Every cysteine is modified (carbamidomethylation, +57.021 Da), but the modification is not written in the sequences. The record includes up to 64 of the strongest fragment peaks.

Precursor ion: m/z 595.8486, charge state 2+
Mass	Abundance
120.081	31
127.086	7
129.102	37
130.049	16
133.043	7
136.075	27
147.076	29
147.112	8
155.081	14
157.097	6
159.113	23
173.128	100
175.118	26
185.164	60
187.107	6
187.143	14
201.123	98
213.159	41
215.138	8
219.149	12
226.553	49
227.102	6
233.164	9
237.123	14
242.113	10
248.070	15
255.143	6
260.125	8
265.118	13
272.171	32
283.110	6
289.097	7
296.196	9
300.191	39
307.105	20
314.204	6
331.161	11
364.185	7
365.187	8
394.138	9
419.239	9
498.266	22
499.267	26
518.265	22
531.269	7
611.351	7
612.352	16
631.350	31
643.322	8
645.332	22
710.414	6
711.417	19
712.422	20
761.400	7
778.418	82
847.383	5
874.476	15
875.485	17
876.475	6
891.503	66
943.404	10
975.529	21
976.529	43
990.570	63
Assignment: TVVIFINQTR
Assignment confidence: almost certain, 99%
Chemical formula: C54H91N15O15
Bonds covered: 6 of 9
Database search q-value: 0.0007
Source protein: Protein RecA (recA, H9UDW4)
Location: 188-197
Taxon: Fervidobacterium pennivorans
Residues whose order the peaks leave open: T1-V2, N7-T9
Interpreted peaks: [(173.128, "a2"), (201.123, "b2"), (778.418, "y6"), (891.503, "y7"), (990.570, "y8"), (185.164, "int(VI-CO)"), (213.159, "int(VI)"), (300.191, "b3"), (120.081, "imm F"), (631.350, "y5"), (175.118, "y1"), (518.265, "y4"), (875.485, "y7-NH3 M+1"), (874.476, "y7-NH3")]

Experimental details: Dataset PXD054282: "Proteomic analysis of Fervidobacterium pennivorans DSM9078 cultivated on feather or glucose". The material is from Fervidobacterium pennivorans DSM 9078. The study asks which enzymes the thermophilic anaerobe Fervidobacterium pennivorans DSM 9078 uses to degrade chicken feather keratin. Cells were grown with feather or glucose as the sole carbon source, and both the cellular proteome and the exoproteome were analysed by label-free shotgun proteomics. Enzyme: trypsin. Recorded on Orbitrap Exploris 480.